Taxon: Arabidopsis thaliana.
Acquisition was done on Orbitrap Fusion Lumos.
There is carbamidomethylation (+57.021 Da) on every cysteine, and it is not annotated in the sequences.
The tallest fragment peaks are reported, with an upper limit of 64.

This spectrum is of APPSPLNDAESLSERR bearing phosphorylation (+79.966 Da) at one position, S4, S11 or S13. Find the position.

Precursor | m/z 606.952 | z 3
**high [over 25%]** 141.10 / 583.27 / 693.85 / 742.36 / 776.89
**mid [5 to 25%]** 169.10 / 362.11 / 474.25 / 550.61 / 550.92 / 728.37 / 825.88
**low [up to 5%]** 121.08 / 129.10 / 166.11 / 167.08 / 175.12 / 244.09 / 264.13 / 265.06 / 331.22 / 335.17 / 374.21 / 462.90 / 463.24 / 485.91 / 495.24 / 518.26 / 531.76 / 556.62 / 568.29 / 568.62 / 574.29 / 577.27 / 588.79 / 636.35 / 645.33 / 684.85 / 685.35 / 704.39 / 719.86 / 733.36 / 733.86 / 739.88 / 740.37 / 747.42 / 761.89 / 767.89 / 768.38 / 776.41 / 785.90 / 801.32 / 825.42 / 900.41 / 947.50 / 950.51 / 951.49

The modification lies on S4, hence APPS(ph)PLNDAESLSERR. The ions y8++ at 474.25, y10++ at 588.79 and y12++ at 693.85 fit S4 and not S11. y8++ at 474.25, y10++ at 588.79 and y12++ at 693.85 can be matched with the modification on S4, but not with it on S13.

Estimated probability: 99%
What each peak is: 175.12 (y1); 331.22 (y2); 166.11 (y2++); 374.21 (y6++); 947.50 (y8); 474.25 (y8++); 531.76 (y9++); 588.79 (y10++); 645.33 (y11++); 693.85 (y12++); 825.88 (y14++); 550.92 (y14+++); 583.27 (y15+++); 169.10 (b2); 684.85 (y12-H2O++); 685.35 (y12-NH3++); 728.37 (y13-H3PO4++); 776.89 (y14-H3PO4++); 825.42 (y15-H3PO4++); 335.17 (b4-H3PO4); 141.10 (a2); 574.29 (precursor-H3PO4+++); 265.06 (internal PS(ph)); 362.11 (internal PPS(ph))